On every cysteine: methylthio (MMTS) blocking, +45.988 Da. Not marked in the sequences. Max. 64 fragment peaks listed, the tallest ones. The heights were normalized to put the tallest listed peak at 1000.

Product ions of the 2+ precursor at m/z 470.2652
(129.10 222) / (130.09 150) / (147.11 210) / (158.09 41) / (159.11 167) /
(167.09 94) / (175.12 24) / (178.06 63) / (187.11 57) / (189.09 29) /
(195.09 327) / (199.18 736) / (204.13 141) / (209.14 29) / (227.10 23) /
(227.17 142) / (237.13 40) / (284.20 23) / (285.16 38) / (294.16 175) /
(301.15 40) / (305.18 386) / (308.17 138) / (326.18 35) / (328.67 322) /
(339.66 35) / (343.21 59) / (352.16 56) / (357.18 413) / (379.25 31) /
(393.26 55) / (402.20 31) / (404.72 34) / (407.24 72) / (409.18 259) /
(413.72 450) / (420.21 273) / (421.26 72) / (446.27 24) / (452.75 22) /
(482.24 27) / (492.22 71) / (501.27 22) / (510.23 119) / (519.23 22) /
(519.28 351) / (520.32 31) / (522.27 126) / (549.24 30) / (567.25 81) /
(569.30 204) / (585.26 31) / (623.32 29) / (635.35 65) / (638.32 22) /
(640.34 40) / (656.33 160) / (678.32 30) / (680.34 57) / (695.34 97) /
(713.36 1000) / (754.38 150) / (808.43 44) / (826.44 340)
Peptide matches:
1. ILGHVDTGK	99%
PTMs: none
Molecular formula: C41H70N12O13
Monoisotopic mass: 938.5185 Da
Bonds covered: 8 of 8
Neutral mass: 938.516 Da
Specificity: one end was not made by the enzyme
Order taken from the database: none
Matched peaks:
* 129.10 = y1-H2O+
* 130.09 = y1-NH3+
* 147.11 = y1+
* 167.09 = internal GH-CO
* 187.11 = y2-NH3+
* 195.09 = internal GH
* 199.18 = a2+
* 204.13 = y2+
* 209.14 = internal HV-CO
* 227.17 = b2+
* 237.13 = internal HV
* 284.20 = b3+
* 294.16 = internal GHV
* 305.18 = y3+
* 308.17 = internal LGH
* 328.67 = y6++
* 352.16 = internal HVD
* 357.18 = y7++
* 393.26 = a4+
* 402.20 = y4-H2O+
* 404.72 = y8-H2O++
* 407.24 = internal LGHV
* 409.18 = internal GHVD
* 413.72 = y8++
* 420.21 = y4+
* 421.26 = b4+
* 501.27 = y5-H2O+
* 519.28 = y5+
* 520.32 = b5+
* 635.35 = b6+
* 638.32 = y6-H2O+
* 656.33 = y6+
* 695.34 = y7-H2O+
* 713.36 = y7+
* 808.43 = y8-H2O+
* 826.44 = y8+

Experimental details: The sample comes from Marchantia polymorpha. The enzyme used for digestion was trypsin. The peptide ions were fragmented by HCD; the mass spectrometer was Orbitrap Exploris 480.